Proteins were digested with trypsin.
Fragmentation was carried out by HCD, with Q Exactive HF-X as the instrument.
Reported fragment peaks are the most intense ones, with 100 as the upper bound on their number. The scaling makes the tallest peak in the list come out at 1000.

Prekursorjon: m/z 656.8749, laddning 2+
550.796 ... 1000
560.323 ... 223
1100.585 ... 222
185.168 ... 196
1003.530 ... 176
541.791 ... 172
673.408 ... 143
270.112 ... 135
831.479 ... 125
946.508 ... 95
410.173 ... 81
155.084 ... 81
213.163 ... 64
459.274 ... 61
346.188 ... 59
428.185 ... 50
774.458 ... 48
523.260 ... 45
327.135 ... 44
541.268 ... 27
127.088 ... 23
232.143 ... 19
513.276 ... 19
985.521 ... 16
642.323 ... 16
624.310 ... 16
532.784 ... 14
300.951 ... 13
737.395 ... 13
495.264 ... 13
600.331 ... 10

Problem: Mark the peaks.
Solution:
232.143  y2 +GR
346.188  y3 +N
459.274  y4 +I
560.323  y5 +T
673.408  y6 +I
774.458  y7 +T
831.479  y8 +G
946.508  y9 +D
1003.530  y10 +G
1100.585  y11 +P
550.796  y11^2
600.331  y12^2 +V
213.163  b2 +LV
985.521  y10-H2O
541.791  y11-H2O^2
185.168  a2
127.088  internal-PG-CO
155.084  internal-PG
270.112  internal-PGD
327.135  internal-PGDG
428.185  internal-PGDGT
541.268  internal-PGDGTI

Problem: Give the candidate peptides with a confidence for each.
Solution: {"LVPGDGTITINGR": 0.99}

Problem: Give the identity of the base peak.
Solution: That's y11^2 at m/z 550.796, in other words the last 11 residues (PGDGTITINGR), charge 2+.